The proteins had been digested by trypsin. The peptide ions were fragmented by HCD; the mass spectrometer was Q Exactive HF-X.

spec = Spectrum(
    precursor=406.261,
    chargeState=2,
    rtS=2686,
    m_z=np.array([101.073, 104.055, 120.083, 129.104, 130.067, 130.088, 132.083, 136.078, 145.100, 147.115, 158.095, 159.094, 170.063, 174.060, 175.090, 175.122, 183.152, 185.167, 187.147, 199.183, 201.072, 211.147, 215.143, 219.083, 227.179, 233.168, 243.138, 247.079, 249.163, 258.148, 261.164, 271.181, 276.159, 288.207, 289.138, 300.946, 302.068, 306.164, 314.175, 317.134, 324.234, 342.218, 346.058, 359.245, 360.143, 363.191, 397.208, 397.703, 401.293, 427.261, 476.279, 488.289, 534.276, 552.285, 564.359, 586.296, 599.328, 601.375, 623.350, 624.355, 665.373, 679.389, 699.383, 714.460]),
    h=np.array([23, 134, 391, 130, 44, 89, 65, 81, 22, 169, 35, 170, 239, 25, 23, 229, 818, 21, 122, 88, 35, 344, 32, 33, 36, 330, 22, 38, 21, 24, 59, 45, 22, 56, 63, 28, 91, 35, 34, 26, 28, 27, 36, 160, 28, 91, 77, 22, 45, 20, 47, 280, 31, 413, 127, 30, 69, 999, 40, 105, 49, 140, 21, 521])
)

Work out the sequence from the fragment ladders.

Precursor (2+) at m/z 406.261: neutral mass 810.507 Da.

y ladder from the C-terminus, baseline water + proton = 19.018:
y1 175.122: +156.104 = R
y2 288.207: +113.085 = L/I
y3 359.245: +71.038 = A
y4 488.289: +129.044 = E
y5 601.375: +113.086 = L/I
y6 714.460: +113.085 = L/I
How far from the last y ion to MH+? 97.05 = P

Here is the b series, read from the N-terminus and starting from a proton (1.007):
b2 211.147: +210.140 = a gap that fits L/I + P (order open)
b3 324.234: +113.087 = L/I

Sequence matched: PLLEAIR (theoretical mass 810.496 Da). Telling L from I takes more than these masses.

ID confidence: 0.99
Peak annotations: 158.095 y1-NH3, 175.122 y1, 183.152 a2, 199.183 int(LL-CO), 211.147 b2, 215.143 int(LE-CO), 227.179 int(LL), 243.138 int(LE), 271.181 y2-NH3, 288.207 y2, 314.175 int(LEA), 324.234 b3, 342.218 y3-NH3, 359.245 y3, 427.261 int(LLEA), 488.289 y4, 601.375 y5, 714.460 y6